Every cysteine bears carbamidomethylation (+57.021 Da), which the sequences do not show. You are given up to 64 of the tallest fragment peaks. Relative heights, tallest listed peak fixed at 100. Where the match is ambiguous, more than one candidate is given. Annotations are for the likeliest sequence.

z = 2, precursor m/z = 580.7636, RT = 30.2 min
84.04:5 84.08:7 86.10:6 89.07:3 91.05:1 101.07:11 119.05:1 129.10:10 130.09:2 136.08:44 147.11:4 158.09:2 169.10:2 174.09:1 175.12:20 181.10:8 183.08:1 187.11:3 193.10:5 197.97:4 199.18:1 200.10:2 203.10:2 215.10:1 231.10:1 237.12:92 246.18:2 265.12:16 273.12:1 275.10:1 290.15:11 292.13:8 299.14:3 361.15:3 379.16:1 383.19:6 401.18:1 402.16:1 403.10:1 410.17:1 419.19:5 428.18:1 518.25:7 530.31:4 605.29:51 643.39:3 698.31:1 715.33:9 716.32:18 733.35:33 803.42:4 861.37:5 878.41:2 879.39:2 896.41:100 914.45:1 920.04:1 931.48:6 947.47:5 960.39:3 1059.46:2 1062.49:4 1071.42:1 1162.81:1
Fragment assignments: 84.04: Imm-E-H2O, 101.07: Imm-Q, 136.08: Imm-Y, 158.09: y1-NH3, 169.10: int. SV-H2O, 175.12: y1, 187.11: int. SV, 237.12: a2, 265.12: b2, 273.12: y2-NH3, 290.15: y2, 292.13: int. YQ, 361.15: int. YQS-H2O, 379.16: int. YQS, 401.18: y3-H2O, 402.16: y3-NH3, 410.17: b3-H2O, 419.19: y3, 428.18: b3, 518.25: y4, 605.29: y5, 715.33: y6-H2O, 716.32: y6-NH3, 733.35: y6, 879.39: y7-NH3, 896.41: y7, 1059.46: y8
Likeliest peptide: TYYQSVEDR 0.99
Modifications: none
Elemental formula: C50H73N13O19
Calculated mass: 1159.5146 Da
Mass error: -1.7 ppm
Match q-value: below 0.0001
Protein match: Succinate dehydrogenase [ubiquinone] iron-sulfur subunit, mitochondrial (A0A5K4EI03)
Protein positions: 133-141
Protein's organism: Schistosoma mansoni
Residues whose order the peaks leave open: none

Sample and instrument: Taxonomy: Schistosoma mansoni. The sample: material: esophageal fragment of adult worm; time: adult, 45 days after mouse infection. Proteins were cut into peptides with trypsin. Which instrument? Q Exactive HF.